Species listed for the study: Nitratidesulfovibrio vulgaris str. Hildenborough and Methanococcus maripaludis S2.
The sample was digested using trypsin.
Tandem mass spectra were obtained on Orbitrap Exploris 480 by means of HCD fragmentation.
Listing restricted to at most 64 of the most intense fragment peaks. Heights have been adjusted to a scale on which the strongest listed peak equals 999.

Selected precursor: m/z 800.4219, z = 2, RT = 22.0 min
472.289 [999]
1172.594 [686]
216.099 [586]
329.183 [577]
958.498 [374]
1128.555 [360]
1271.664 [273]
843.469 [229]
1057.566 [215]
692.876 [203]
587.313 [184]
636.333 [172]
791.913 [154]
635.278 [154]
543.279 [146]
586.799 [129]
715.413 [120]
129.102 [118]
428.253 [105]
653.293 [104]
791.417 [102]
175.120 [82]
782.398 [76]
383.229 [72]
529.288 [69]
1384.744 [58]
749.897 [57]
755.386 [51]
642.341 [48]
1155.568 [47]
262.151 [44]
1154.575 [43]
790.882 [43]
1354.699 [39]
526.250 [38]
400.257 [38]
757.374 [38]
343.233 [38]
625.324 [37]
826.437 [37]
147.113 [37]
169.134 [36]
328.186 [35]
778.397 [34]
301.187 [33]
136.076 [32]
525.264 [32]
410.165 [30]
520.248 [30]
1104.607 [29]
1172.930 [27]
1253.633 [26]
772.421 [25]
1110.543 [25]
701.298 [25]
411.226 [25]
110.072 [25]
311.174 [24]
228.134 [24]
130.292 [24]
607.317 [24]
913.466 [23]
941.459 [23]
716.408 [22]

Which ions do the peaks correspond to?
175.120 is y(1), 262.151 is y(2), 472.289 is y(4), 587.313 is y(5), 715.413 is y(6), 843.469 is y(7), 958.498 is y(8), 1057.566 is y(9), 529.288 is y(9)++, 1172.594 is y(10), 586.799 is y(10)++, 1271.664 is y(11), 636.333 is y(11)++, 1384.744 is y(12), 692.876 is y(12)++, 749.897 is y(13)++, 216.099 is b(2), 329.183 is b(3), 428.253 is b(4), 543.279 is b(5), 642.341 is b(6), 757.374 is b(7), 1128.555 is b(10), 826.437 is y(7)-NH3, 1154.575 is y(10)-H2O, 1155.568 is y(10)-NH3, 311.174 is b(3)-H2O, 411.226 is b(4)-NH3, 525.264 is b(5)-H2O, 526.250 is b(5)-NH3, 625.324 is b(6)-NH3, 1110.543 is b(10)-H2O, 301.187 is a(3), 400.257 is a(4), 791.417 is precursor-H2O++, 791.913 is precursor-NH3++, 228.134 is internal NL, 328.186 is internal LVD

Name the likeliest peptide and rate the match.
TNLVDVDQKDPLSR (secure, 99%)

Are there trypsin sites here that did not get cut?
The missed-cleavage count is 1, with no cut after K9.